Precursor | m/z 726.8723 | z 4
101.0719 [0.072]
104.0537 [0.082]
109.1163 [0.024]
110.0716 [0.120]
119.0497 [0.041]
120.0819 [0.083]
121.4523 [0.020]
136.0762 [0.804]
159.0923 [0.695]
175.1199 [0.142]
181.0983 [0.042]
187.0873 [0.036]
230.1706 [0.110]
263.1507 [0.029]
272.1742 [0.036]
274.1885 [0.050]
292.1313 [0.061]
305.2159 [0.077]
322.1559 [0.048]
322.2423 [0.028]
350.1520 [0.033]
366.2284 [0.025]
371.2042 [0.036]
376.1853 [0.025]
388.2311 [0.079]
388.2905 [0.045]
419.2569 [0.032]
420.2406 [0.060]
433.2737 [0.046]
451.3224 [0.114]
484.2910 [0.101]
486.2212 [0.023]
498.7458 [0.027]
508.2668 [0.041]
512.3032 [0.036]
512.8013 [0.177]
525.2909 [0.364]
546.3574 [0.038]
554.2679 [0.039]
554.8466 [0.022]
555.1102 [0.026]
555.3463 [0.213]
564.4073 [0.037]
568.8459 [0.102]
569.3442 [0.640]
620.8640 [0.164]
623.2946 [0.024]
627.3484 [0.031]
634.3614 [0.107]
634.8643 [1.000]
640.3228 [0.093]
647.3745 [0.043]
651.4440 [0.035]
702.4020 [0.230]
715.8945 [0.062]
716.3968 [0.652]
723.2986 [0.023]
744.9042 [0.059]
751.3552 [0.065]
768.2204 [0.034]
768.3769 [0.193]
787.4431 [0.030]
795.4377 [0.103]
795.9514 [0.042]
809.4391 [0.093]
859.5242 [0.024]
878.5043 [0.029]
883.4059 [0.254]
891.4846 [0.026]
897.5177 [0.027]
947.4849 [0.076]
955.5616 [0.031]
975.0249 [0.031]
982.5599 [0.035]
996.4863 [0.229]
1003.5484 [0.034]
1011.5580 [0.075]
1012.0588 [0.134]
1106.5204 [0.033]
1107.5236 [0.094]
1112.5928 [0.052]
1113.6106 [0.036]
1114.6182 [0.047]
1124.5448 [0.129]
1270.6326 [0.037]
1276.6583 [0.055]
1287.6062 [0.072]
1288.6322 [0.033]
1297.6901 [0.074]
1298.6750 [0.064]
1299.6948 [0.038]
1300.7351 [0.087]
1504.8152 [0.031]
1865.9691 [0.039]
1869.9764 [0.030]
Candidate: (+304.21)-DK(+304.21)DGLMYWYQLDQDHNVR, probability 99%
Mods: a TMTpro tag on the N-terminus and a TMTpro tag on K2
Chemical formula: C117[13C]14H196N30[15N]4O38S
Theoretical neutral mass: 2903.4522 Da
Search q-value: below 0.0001
Protein: Remodeling and spacing factor 1 (Rsf1, E9PWW9)
Location: 162-179
Taxon: Mus musculus
Observed mass: 2903.460 Da
Residues the ladder does not order: K2-D3
Ion assignments:
- 101.0719: immonium Q
- 104.0537: immonium M
- 110.0716: immonium H
- 136.0762: immonium Y
- 159.0923: immonium W
- 175.1199: y_1
- 263.1507: y_4^2
- 274.1885: y_2
- 292.1313: internal-YQ
- 305.2159: whole tag
- 322.1559: internal-YW-CO
- 350.1520: internal-YW
- 371.2042: y_3-NH3
- 388.2311: y_3
- 420.2406: b_1
- 484.2910: b_3^2
- 498.7458: y_8^2
- 508.2668: y_4-NH3
- 512.8013: b_4^2
- 525.2909: y_4
- 554.2679: y_9-NH3^2
- 569.3442: b_5^2
- 623.2946: y_5-NH3
- 634.8643: b_6^2
- 640.3228: y_5
- 716.3968: b_7^2
- 751.3552: y_6-NH3
- 768.3769: y_6
- 809.4391: b_8^2
- 883.4059: y_7
- 996.4863: y_8
- 1107.5236: y_9-NH3
- 1124.5448: y_9
- 1287.6062: y_10

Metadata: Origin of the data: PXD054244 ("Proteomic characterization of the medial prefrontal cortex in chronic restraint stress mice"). Sample: Mus musculus. Conditions of this sample: material: medial prefrontal cortex. The enzyme used for digestion was trypsin. Spectra were acquired on Orbitrap Fusion Lumos.